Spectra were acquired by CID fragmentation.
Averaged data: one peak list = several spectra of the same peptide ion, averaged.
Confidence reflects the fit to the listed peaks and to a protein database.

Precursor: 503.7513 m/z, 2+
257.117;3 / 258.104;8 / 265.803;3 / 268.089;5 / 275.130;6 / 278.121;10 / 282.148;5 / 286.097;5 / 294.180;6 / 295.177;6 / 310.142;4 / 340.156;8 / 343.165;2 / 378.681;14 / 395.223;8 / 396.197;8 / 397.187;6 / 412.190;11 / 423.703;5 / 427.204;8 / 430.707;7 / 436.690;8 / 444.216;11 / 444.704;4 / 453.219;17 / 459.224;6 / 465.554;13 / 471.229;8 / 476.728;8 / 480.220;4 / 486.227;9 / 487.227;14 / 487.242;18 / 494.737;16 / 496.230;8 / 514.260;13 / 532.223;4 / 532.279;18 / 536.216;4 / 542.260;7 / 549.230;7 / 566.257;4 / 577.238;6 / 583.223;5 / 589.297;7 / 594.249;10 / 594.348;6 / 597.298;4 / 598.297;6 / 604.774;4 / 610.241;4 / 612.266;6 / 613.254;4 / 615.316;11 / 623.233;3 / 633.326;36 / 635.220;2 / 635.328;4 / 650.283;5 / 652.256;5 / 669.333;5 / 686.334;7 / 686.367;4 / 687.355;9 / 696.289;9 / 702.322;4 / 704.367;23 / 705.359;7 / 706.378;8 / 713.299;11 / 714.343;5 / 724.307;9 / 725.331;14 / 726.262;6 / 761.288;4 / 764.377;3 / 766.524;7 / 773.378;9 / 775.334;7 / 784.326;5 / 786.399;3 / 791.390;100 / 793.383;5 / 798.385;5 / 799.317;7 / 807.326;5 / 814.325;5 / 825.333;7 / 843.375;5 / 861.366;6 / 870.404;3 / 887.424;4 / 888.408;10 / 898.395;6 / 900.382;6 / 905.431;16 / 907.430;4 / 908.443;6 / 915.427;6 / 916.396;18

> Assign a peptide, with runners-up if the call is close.
TNSATHTFK
Confidence in the match: 0.99
Runners-up: -

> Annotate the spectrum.
275.130: a3 | 286.097: b3-NH3 | 294.180: y2 | 310.142: internal ATH | 340.156: internal THT | 395.223: y3 | 396.197: y7++ | 444.216: y8-H2O++ | 444.704: y8-NH3++ | 453.219: y8++ | 487.227: internal THTF | 494.737: precursor-H2O++ | 514.260: y4-H2O | 532.279: y4 | 594.249: b6-H2O | 612.266: b6 | 615.316: y5-H2O | 633.326: y5 | 696.289: b7-NH3 | 704.367: y6 | 705.359: y6 isotope | 713.299: b7 | 773.378: y7-H2O | 791.390: y7 | 887.424: y8-H2O | 888.408: y8-NH3 | 905.431: y8

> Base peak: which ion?
Ion: y7. m/z: 791.390. Corresponds to the last 7 residues (SATHTFK), charge 1+.